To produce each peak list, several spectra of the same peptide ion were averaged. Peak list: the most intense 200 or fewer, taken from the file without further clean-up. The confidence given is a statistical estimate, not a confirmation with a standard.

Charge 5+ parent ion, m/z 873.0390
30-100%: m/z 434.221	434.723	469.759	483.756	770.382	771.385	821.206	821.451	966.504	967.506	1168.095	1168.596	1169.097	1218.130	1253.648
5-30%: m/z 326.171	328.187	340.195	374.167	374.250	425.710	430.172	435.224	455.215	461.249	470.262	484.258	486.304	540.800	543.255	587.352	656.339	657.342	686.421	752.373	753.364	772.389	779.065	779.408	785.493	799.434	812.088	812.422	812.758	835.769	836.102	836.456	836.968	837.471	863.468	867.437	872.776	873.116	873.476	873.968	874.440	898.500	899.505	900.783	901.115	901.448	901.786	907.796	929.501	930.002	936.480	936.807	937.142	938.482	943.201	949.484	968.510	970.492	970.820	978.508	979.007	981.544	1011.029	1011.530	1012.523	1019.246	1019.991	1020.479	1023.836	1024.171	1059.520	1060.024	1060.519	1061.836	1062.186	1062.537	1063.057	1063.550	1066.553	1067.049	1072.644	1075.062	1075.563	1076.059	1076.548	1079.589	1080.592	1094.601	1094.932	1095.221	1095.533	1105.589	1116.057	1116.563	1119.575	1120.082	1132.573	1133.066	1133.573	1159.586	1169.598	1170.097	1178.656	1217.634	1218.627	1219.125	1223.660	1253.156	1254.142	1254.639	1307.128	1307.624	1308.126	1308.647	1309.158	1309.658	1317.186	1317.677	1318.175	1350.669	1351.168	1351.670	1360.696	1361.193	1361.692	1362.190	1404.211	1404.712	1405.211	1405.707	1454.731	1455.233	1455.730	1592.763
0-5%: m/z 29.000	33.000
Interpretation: EYHLLNPVIVDC[+57.0215]TSSQAVADQYADFLREGFHVVTPNKK - 99%
Modifications: carbamidomethylation on C12; Theoretical neutral mass: 4360.1587 Da; Source protein: Bifunctional aspartokinase/homoserine dehydrogenase 1 (thrA, P00561); Protein's organism: Escherichia coli; Order not fixed by the main ion series: E1-H3, D11-C12, A23-H31, P35-K38
Fragment annotation:
- 486.304: y(4)
- 587.352: y(5)
- 686.421: y(6)
- 785.493: y(7)
- 929.501: y(16)^2+
- 1011.029: y(17)^2+
- 1075.062: y(18)^2+
- 1132.573: y(19)^2+
- 1168.095: y(20)^2+
- 779.065: y(20)^3+
- 1217.634: y(21)^2+
- 812.088: y(21)^3+
- 1253.156: y(22)^2+
- 835.769: y(22)^3+
- 1317.186: y(23)^2+
- 1360.696: y(24)^2+
- 1404.211: y(25)^2+
- 936.480: y(25)^3+
- 1454.731: y(26)^2+
- 1061.836: y(28)^3+
- 430.172: b(3)
- 543.255: b(4)
- 656.339: b(5)
- 770.382: b(6)
- 867.437: b(7)
- 434.221: b(7)^2+
- 966.504: b(8)
- 483.756: b(8)^2+
- 1079.589: b(9)
- 1178.656: b(10)
- 1066.553: y(18)-NH3^2+
- 1159.586: y(20)-NH3^2+
- 752.373: b(6)-H2O
- 425.710: b(7)-NH3^2+
- 949.484: b(8)-NH3
- 328.187: internal IVD
- 340.195: internal PNK
- 374.167: internal SSQA
- 434.723: b(7)^2+ iso1
- 435.224: b(7)^2+ iso2
- 484.258: b(8)^2+ iso1
- 657.342: b(5) iso1
- 753.364: b(6)-H2O iso1
- 771.385: b(6) iso1
- 772.389: b(6) iso2
- 779.408: y(20)^3+ iso1
- 812.422: y(21)^3+ iso1
- 812.758: y(21)^3+ iso2
- 836.102: y(22)^3+ iso1
- 930.002: y(16)^2+ iso1
- 936.807: y(25)^3+ iso1
- 937.142: y(25)^3+ iso2
- 967.506: b(8) iso1
- 968.510: b(8) iso2
- 1011.530: y(17)^2+ iso1
- 1062.186: y(28)^3+ iso1
- 1062.537: y(28)^3+ iso2
- 1067.049: y(18)-NH3^2+ iso1
- 1075.563: y(18)^2+ iso1
- 1076.059: y(18)^2+ iso2
- 1076.548: y(18)^2+ iso3
- 1080.592: b(9) iso1
- 1133.066: y(19)^2+ iso1
- 1133.573: y(19)^2+ iso2
- 1168.596: y(20)^2+ iso1
- 1169.097: y(20)^2+ iso2
- 1169.598: y(20)^2+ iso3
- 1218.130: y(21)^2+ iso1
- 1218.627: y(21)^2+ iso2
- 1219.125: y(21)^2+ iso3
- 1253.648: y(22)^2+ iso1
- 1254.142: y(22)^2+ iso2
- 1254.639: y(22)^2+ iso3
- 1317.677: y(23)^2+ iso1
- 1318.175: y(23)^2+ iso2
- 1361.193: y(24)^2+ iso1
- 1361.692: y(24)^2+ iso2
- 1362.190: y(24)^2+ iso3
- 1404.712: y(25)^2+ iso1
- 1405.211: y(25)^2+ iso2
- 1405.707: y(25)^2+ iso3
- 1455.233: y(26)^2+ iso1
- 1455.730: y(26)^2+ iso2

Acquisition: The sample is from Escherichia coli. Acquired with HCD fragmentation.